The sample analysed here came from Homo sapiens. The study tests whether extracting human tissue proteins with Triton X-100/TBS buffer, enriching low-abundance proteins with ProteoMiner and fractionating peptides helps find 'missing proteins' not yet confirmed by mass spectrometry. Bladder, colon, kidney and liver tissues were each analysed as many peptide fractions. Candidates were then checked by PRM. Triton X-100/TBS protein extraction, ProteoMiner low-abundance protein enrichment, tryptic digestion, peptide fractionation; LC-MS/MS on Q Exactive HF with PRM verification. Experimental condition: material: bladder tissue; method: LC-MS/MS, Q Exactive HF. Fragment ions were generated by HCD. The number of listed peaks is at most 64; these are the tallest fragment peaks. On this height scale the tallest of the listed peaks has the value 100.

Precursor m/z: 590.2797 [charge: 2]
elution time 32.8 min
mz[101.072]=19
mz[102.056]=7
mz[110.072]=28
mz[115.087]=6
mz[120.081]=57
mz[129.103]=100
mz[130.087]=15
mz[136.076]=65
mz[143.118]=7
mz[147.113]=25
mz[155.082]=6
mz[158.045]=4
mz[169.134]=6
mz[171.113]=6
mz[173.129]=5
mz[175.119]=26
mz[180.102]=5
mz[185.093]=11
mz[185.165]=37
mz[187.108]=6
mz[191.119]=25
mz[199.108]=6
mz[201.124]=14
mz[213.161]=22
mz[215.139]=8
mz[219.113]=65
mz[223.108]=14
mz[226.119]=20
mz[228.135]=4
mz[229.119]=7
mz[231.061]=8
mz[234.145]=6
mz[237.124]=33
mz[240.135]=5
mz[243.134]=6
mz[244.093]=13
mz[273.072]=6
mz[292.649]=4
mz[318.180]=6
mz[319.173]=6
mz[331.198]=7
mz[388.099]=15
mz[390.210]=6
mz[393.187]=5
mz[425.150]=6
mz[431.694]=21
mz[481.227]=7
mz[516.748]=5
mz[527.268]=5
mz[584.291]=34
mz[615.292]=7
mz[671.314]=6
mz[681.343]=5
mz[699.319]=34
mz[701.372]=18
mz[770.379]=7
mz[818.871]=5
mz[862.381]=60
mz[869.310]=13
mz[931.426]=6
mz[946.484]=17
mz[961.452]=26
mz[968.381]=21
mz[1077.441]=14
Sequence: FAVYDGHAGSR
Estimated probability: 0.99
Not ruled out: nothing close
Modified residues: none
Formula: C52H74N16O16
Theoretical neutral mass: 1178.5469 Da
Mass error: -1.7 ppm
Source protein: Protein phosphatase 1B (PPM1B, O75688)
Protein positions: 56-66
Peak identities:
  110.072 imm(H)
  120.081 imm(F)
  136.076 imm(Y)
  143.118 int. AV-CO
  171.113 int. AV
  175.119 y1
  191.119 a2
  219.113 b2
  292.649 y6^2+
  318.180 b3
  319.173 y3
  390.210 y4
  431.694 y8^2+
  481.227 y9^2+
  516.748 y10^2+
  527.268 y5
  584.291 y6
  699.319 y7
  862.381 y8
  961.452 y9